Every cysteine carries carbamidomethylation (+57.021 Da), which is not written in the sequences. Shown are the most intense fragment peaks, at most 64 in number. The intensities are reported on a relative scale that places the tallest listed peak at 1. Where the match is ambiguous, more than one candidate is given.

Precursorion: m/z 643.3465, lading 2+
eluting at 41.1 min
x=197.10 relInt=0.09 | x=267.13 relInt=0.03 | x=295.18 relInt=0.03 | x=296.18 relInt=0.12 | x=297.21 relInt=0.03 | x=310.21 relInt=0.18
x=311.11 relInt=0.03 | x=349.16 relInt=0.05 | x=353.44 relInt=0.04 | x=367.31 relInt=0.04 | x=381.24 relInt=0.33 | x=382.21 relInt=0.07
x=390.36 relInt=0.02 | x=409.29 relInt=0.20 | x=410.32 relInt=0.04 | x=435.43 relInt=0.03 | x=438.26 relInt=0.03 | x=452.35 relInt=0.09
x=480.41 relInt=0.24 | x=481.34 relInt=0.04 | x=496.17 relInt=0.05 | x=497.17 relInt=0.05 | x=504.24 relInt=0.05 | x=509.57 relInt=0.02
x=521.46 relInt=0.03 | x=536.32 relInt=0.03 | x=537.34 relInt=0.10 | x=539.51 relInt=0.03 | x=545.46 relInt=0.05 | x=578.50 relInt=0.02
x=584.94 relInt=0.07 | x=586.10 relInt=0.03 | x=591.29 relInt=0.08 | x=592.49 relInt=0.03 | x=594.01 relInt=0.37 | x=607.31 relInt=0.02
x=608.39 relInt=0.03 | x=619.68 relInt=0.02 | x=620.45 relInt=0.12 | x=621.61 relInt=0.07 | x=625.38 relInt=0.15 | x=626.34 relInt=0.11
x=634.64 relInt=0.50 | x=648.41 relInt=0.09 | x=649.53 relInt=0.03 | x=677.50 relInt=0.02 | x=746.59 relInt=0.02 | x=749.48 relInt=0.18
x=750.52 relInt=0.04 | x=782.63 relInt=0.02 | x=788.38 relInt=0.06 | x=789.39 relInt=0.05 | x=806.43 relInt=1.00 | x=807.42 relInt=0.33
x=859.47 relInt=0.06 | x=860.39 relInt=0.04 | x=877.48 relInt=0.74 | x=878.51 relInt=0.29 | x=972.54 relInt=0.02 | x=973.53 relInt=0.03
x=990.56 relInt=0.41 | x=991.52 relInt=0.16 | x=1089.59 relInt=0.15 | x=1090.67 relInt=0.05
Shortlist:
#1 VPVIAGTGSNNTR: 99%
PTMs: none; Error: -0.1 ppm; Share of listed intensity explained: 77%; Backbone bonds with an ion: 10 of 12; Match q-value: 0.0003; Source protein: 4-hydroxy-tetrahydrodipicolinate synthase (dapA, A0A7W0BWW7); Location: 73-85; Observed mass: 1284.678 Da
Interpreted peaks:
- 197.10: b2
- 296.18: b3
- 381.24: a4
- 390.36: y3
- 409.29: b4
- 410.32: b4 M+1
- 452.35: a5
- 480.41: b5
- 481.34: b5 M+1
- 504.24: y4
- 537.34: b6
- 545.46: y11++
- 591.29: y5
- 592.49: y5 M+1
- 594.01: y12++
- 620.45: b7-H2O
- 634.64: prec-H2O++
- 648.41: y6
- 649.53: y6 M+1
- 677.50: b8-H2O
- 749.48: y7
- 750.52: y7 M+1
- 788.38: y8-H2O
- 806.43: y8
- 807.42: y8 M+1
- 859.47: y9-H2O
- 877.48: y9
- 972.54: y10-H2O
- 973.53: y10-NH3
- 990.56: y10
- 991.52: y10 M+1
- 1089.59: y11
- 1090.67: y11 M+1

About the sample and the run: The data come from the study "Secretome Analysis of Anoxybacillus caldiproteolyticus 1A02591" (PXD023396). The sample comes from Thermaerobacillus caldiproteolyticus. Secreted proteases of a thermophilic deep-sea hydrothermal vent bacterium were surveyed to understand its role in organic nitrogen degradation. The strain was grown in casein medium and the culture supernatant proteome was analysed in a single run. Culture supernatant after 12 h at 55°C in casein medium; proteins precipitated with TCA/acetone, denatured in guanidine-HCl, reduced, alkylated, trypsin digested, ZipTip C18 desalted; LC-MS/MS on LTQ Orbitrap Elite. Sample details: strain: 1A02591; material: culture supernatant (secretome); medium: casein medium (0.3% casein, 0.2% yeast extract, artificial seawater, pH 7.5); time: 12 h growth at 55°C; extract: TCA/acetone precipitated proteins, trypsin digest; genome: JAEILW000000000. Enzymatic digestion was performed using trypsin. The instrument in this experiment was LTQ Orbitrap Elite; ions were fragmented by CID. Fragment m/z values are accurate only to about 0.5.